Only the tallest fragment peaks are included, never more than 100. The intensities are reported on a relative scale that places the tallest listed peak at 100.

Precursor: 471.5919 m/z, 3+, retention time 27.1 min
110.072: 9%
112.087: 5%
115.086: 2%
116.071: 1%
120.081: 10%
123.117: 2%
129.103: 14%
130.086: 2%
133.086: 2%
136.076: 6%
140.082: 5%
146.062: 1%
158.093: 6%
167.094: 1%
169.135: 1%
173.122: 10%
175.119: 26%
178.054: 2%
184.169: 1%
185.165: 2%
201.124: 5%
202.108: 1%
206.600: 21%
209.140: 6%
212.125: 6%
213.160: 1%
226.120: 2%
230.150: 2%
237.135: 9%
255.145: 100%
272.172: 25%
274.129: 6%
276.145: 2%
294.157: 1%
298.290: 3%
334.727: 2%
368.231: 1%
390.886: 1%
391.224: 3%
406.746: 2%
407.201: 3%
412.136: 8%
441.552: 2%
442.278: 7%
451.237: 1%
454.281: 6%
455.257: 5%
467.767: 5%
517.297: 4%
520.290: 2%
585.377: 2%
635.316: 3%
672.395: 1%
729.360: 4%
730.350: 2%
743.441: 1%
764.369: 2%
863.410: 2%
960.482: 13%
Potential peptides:
1. LPNKPVEDIMTR (highly likely)
PTMs: none; Chemical formula: C61H105N17O19S; Theoretical neutral mass: 1411.7493 Da; Error: +3.2 ppm; Backbone bonds with an ion: 6 of 11; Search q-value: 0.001; Protein: CBS domain-containing protein (PFDSM3638_09190, A0A5C0XRM8); Species: Pyrococcus furiosus; Observed mass: 1411.754 Da; Order taken from the database: L1-K4, P5-V6, M10-T11
Peaks accounted for: 175.119 (y1 +R), 407.201 (y3 +MT), 520.290 (y4 +I), 635.316 (y5 +D), 764.369 (y6 +E), 960.482 (y8 +PV), 158.093 (y1-NH3), 112.087 (R-NH3 immonium)

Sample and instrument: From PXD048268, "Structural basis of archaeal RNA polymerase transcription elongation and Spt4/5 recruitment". The analysed material came from Pyrococcus furiosus. Sample details: material: His-tag affinity eluate from cell lysate; genotype: His-tagged rpoD (RNA polymerase subunit D); treatment: pulldown bait: His-tagged RNA polymerase; time: 12 hours growth; medium: half-strength SME with yeast extract, peptone, pyruvate; setting: 95 °C, anaerobic. Enzyme used for proteolysis: trypsin. The measurements were made on Q Exactive HF.